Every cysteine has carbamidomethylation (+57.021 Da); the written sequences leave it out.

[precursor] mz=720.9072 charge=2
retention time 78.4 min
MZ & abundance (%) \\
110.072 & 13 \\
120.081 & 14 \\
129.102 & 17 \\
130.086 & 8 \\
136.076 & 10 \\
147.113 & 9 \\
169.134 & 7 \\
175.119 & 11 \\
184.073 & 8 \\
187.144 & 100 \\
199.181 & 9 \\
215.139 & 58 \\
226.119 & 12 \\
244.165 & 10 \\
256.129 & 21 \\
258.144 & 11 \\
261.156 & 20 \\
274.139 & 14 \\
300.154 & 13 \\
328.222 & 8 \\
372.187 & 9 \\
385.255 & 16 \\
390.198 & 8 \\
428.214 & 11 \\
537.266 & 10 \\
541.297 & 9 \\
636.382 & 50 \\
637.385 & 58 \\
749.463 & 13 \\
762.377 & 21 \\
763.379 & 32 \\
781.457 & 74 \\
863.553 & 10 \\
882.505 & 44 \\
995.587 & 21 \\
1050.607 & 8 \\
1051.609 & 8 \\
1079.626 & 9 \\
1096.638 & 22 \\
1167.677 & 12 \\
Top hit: SSVATLTPEGIPLR
Confidence: 99%
Alternative assignments: nothing close
Theoretical neutral mass: 1439.7984 Da
Protein match: Ribosome assembly protein 1 (A0A0F7SIE8)
Position in protein: 497-510
Species: Phaffia rhodozyma
Observed mass: 1439.800 Da
Annotation: 175.119 [y1]; 256.129 [b3-H2O]; 258.144 [SVA internal]; 274.139 [b3]; 300.154 [EGI internal]; 385.255 [y3]; 428.214 [b5-H2O]; 541.297 [b6-H2O]; 781.457 [y7]; 882.505 [y8]; 995.587 [y9]; 1096.638 [y10]; 1167.677 [y11]

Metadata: Source organism: Phaffia rhodozyma. The sample: strain: CBS 6938; genotype: wild type; material: cells; time: 12 h culture; extract: K-ε-GG ubiquitin remnant peptide enrichment. The proteins had been digested by trypsin. Instrument: Q Exactive HF-X; fragmentation: HCD.